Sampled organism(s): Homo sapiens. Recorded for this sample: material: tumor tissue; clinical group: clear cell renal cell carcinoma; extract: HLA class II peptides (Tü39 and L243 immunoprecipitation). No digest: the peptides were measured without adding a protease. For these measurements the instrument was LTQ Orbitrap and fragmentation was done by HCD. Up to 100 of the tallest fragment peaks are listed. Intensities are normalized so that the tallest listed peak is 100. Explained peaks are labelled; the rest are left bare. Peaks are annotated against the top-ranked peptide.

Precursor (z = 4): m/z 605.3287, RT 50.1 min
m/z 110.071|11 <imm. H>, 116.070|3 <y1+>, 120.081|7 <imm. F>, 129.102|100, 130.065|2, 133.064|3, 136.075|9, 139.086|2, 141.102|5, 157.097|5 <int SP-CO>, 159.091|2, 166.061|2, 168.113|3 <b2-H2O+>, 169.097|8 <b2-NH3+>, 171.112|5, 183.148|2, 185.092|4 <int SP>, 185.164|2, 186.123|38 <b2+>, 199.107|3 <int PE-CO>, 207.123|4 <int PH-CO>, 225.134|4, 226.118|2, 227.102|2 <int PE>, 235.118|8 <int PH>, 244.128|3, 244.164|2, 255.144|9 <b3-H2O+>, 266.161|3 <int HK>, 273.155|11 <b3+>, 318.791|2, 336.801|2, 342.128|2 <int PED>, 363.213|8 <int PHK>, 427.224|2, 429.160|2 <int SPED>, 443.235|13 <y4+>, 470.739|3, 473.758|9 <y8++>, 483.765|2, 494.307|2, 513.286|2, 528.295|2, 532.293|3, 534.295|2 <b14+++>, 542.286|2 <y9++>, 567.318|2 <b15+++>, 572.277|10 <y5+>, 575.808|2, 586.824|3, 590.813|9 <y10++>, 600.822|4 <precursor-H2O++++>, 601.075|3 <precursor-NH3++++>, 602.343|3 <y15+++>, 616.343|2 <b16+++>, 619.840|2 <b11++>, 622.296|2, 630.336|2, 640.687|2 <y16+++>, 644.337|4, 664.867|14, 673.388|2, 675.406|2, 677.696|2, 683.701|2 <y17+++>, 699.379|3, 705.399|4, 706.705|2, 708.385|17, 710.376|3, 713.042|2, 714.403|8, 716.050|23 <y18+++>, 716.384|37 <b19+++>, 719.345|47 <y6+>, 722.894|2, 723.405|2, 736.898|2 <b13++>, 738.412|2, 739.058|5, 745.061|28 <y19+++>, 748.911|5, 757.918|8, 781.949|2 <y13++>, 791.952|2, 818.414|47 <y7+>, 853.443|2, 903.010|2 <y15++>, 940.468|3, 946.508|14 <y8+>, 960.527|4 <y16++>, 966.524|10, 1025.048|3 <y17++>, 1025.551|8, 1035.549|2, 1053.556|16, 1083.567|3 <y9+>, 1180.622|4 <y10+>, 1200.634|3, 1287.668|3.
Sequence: GKSPEDLERLLPHKVFEGNRP (prob. 99%)
Chemical formula: C107H172N32O32
Calculated monoisotopic mass: 2417.2815 Da
Precursor mass error: +1.7 ppm
Share of listed intensity explained: 57%
Cleavages seen: 15 of 20
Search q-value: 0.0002
Residues the ladder does not order: G1-K2, L7-E8, R9-L11, G18-N19